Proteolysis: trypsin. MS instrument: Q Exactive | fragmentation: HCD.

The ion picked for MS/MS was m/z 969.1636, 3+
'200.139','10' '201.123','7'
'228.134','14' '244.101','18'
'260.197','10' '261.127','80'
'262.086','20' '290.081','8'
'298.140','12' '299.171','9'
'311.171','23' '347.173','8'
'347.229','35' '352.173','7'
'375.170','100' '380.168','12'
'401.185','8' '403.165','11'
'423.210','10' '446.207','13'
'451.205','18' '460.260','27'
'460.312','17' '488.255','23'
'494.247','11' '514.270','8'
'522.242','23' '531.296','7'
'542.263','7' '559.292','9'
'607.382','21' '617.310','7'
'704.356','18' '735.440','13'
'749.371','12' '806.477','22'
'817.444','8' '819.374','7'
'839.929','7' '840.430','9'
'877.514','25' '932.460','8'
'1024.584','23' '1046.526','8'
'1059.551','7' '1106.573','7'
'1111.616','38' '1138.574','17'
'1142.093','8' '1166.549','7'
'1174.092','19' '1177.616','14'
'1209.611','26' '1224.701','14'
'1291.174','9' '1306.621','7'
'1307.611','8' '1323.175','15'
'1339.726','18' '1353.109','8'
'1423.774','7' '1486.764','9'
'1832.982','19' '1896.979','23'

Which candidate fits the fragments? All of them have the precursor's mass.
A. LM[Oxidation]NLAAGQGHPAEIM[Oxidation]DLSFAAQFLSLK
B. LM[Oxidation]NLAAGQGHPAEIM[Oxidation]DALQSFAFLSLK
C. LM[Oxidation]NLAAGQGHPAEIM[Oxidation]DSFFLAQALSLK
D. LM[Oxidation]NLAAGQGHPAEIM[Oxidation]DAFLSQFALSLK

A: LM[Oxidation]NLAAGQGHPAEIM[Oxidation]DLSFAAQFLSLK. How many b and y ions does each candidate match? 22 for A, 17 for B, 16 for C and 17 for D.

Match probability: 0.99
Matched peaks: 375.17 b3, 261.13 b2, 1111.62 y10, 347.23 y3, 460.26 a4, 1209.61 y23²⁺, 877.51 y8, 311.17 b3-CH4SO, 488.26 b4, 1024.58 y9, 1896.98 y17, 806.48 y7, 607.38 y5, 262.09 M[Oxidation]N internal, 1174.09 y22²⁺, 1832.98 y17-CH4SO, 1339.73 y12, 1138.57 y21²⁺, 460.31 y4, 1323.18 y25²⁺, 228.13 NL internal, 1177.62 y23-CH4SO²⁺, 1224.70 y11, 735.44 y6, 446.21 M[Oxidation]NLA internal, 298.14 PAE internal, 380.17 GQGH internal, 200.14 NL-CO internal, 260.20 y2, 559.29 b5, 1486.76 y13, 299.17 NLA internal, 1291.17 y25-CH4SO²⁺, 1142.09 y22-CH4SO²⁺, 347.17 a3, 531.30 a5, 1306.62 b13, 201.12 LS internal, 542.26 b5-NH3, 1106.57 y21-CH4SO²⁺